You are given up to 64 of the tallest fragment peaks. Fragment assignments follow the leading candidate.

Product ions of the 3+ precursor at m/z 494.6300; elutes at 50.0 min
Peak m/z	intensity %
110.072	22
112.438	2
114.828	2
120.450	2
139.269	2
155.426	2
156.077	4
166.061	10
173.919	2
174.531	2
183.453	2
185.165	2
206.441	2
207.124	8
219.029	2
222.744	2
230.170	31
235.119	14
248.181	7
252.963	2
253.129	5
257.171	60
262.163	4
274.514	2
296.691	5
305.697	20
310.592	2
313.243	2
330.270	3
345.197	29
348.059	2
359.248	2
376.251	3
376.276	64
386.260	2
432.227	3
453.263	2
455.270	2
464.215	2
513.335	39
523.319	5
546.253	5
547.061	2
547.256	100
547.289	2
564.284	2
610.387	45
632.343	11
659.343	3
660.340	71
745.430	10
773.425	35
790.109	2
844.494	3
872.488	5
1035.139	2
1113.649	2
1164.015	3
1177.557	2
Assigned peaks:
ion	m/z
b3	547.256
b4	660.340
y1	376.276
y2++	257.171
y3	610.387
y2	513.335
b5	773.425
tag ion	230.170
b1	345.197
imm. H	110.072
y3++	305.697
int. PH	235.119
a4	632.343
a5	745.430
int. PH-CO	207.124
b6	872.488
a6	844.494
b2	432.227
y1-NH3	359.248
Peptide matches:
- (tmt)-N(deam)SDIIVPHK(tmt) (confidence 0.99)
Calculated mass: 1480.8655 Da | Error: +1.8 ppm | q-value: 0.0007 | Measured neutral mass: 1480.868 Da | Order not shown by the fragments: none

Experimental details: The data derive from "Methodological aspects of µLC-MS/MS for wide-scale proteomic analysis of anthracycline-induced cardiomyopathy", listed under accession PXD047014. Sample origin: Oryctolagus cuniculus. Recorded for this sample: strain: New Zealand White; material: left ventricular myocardium; tmt channels: daunorubicin-treated and saline control, 3 animals each. Digestion of the proteins employed trypsin. MS/MS on Q Exactive, fragmentation by HCD.